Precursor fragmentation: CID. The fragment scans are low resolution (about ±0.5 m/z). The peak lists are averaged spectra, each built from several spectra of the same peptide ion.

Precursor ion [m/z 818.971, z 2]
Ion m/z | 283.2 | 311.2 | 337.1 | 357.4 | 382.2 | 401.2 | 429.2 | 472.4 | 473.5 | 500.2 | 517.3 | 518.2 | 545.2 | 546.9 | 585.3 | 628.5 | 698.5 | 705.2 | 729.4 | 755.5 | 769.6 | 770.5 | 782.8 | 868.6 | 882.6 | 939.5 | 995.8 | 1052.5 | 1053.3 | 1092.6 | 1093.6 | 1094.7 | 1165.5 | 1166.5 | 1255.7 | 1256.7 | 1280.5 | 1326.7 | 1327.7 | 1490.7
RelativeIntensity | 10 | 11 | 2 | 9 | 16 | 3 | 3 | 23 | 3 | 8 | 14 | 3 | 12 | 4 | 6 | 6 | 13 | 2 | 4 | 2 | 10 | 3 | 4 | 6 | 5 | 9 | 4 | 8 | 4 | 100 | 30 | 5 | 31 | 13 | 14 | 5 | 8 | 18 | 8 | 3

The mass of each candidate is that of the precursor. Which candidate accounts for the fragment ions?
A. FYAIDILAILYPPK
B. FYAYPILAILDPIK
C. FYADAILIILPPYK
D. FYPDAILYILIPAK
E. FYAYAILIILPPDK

Choose B, FYAYPILAILDPIK. Matched b and y ions: 7 for A, 22 for B, 7 for C, 3 for D and 10 for E.

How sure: 99%
Peak assignments: 1092.6 (y(10)), 1165.5 (b(10)), 1093.6 (y(10) iso1), 472.4 (y(4)), 1326.7 (y(12)), 382.2 (b(3)), 517.3 (a(4)), 1255.7 (y(11)), 698.5 (y(6)), 1166.5 (b(10) iso1), 545.2 (b(4)), 311.2 (b(2)), 769.6 (y(7)), 283.2 (a(2)), 357.4 (y(3)), 939.5 (b(8)), 1327.7 (y(12) iso1), 1052.5 (b(9)), 1280.5 (b(11)), 868.6 (b(7)), 628.5 (y(11)++), 585.3 (y(5)), 1256.7 (y(11) iso1), 882.6 (y(8)), 1053.3 (b(9) iso1), 546.9 (y(10)++), 995.8 (y(9)), 1490.7 (b(13)), 473.5 (y(4) iso1), 770.5 (y(7) iso1), 755.5 (b(6))